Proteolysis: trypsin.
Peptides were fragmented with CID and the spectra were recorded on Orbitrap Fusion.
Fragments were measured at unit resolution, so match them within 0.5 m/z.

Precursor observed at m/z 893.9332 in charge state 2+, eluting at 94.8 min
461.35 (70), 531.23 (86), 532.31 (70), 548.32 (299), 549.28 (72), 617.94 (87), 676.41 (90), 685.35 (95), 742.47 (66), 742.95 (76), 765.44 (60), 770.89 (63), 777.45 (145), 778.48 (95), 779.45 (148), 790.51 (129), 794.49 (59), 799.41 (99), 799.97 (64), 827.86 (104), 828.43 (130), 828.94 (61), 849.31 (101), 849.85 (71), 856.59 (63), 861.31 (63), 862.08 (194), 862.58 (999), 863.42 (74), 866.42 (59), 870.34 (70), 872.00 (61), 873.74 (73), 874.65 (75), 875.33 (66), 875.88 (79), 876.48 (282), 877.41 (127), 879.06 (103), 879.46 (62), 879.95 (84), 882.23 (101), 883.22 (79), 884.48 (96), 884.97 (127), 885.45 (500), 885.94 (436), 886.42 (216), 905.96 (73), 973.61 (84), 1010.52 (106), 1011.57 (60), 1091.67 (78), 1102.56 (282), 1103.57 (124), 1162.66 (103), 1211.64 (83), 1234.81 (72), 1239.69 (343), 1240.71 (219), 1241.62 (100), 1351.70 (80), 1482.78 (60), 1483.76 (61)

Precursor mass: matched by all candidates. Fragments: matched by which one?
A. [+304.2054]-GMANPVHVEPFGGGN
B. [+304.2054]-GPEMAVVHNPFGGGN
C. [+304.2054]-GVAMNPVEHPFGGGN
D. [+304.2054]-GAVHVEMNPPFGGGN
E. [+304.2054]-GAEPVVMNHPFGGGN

[+304.2054]-GVAMNPVEHPFGGGN (C).

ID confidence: 99%
Peaks accounted for: b_9 = 1239.69 | y_6 = 548.32 | b_8 = 1102.56 | b_9 M+1 = 1240.71 | b_5 = 777.45 | p-H2O 2+ = 884.97 | b_8 M+1 = 1103.57 | y_10 = 1010.52 | b_13 2+ = 799.41 | y_7 = 685.35 | y_6-NH3 = 531.23 | b_7 = 973.61 | b_6 = 874.65 | y_6 M+1 = 549.28 | b_2 = 461.35 | b_11 2+ = 742.47 | b_12 2+ = 770.89 | b_6-H2O = 856.59 | b_11 = 1483.76 | y_10 M+1 = 1011.57